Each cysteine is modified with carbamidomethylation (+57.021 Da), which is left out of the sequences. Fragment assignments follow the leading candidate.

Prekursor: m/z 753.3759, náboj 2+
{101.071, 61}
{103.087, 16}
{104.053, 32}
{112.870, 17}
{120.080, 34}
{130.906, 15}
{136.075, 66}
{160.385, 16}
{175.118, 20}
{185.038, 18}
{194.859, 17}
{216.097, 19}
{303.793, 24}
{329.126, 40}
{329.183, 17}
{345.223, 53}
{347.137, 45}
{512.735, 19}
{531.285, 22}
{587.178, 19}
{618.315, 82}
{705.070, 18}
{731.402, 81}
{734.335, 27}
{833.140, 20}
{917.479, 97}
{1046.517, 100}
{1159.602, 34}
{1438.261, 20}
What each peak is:
1046.517,y9
917.479,y8
618.315,y6
731.402,y7
101.071,imm Q
345.223,y3
347.137,b3
329.126,b3-H2O
1159.602,y10
104.053,imm M
531.285,y5
175.118,y1
Peptide: M(ox)AQLEWLSADLGR
Assignment confidence: near certain
Also possible: n/a
Formula: C65H104N18O21S
Cleavages seen: 8 of 12
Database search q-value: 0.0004
Measured neutral mass: 1504.737 Da
Order not shown by the fragments: M1-Q3, A9-D10, L11-G12

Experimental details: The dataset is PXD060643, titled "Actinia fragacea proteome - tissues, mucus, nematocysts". Sample origin: Actinia fragacea. Sample conditions: extract: SDT buffer protein extract, trypsin digest. The sample was digested using trypsin. Source instrument: Q Exactive HF.